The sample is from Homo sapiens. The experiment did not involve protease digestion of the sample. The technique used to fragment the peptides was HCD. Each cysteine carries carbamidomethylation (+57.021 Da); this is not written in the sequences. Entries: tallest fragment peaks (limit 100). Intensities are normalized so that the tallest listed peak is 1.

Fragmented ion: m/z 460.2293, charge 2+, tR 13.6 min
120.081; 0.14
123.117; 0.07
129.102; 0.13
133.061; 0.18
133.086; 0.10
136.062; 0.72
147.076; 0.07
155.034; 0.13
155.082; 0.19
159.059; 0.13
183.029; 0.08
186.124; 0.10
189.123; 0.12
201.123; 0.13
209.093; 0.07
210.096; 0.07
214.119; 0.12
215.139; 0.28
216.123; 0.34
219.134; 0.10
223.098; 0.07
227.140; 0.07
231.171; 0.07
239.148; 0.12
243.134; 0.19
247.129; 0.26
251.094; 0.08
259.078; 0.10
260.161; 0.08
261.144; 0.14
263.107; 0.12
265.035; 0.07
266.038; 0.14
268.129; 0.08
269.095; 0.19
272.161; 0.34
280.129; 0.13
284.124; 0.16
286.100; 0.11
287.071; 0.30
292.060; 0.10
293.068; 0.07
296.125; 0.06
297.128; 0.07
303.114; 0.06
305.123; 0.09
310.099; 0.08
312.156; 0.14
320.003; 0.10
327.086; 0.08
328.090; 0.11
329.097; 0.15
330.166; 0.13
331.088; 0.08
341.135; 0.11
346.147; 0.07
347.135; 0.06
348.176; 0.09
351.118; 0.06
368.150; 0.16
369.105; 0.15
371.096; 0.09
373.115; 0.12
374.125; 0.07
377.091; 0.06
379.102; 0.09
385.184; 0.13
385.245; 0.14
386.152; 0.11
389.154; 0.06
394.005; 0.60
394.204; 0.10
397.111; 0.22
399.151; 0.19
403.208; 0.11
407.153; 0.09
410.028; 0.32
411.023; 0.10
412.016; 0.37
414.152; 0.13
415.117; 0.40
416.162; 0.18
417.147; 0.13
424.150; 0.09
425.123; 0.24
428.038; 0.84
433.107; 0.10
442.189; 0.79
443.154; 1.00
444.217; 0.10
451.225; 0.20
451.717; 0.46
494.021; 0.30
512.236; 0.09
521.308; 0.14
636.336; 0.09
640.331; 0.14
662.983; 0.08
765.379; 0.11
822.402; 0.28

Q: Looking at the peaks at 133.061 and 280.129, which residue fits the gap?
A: Gap of 147.068 observed, consistent with residue mass 147.068 for phenylalanine (F).

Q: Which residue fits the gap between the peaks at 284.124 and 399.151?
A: Peak-to-peak difference 115.027; matches aspartate (D), residue mass 115.027.

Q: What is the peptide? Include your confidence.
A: PGEDLKFN (prob. 99%)

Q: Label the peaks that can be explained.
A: y1 (133.061), y2 (280.129), y4 (521.308), y5 (636.336), y6 (765.379), y7 (822.402), b2 (155.082), b3 (284.124), b4 (399.151), b5 (512.236), b6 (640.331), b7^2+ (394.204), b6-NH3^2+ (312.156), parent-H2O^2+ (451.225), parent-NH3^2+ (451.717), immonium F (120.081)

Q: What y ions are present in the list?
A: y1, y2, y4, y5, y6 and y7.

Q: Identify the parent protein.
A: Elongation factor Tu, mitochondrial (TUFM, P49411), residues 403 to 410.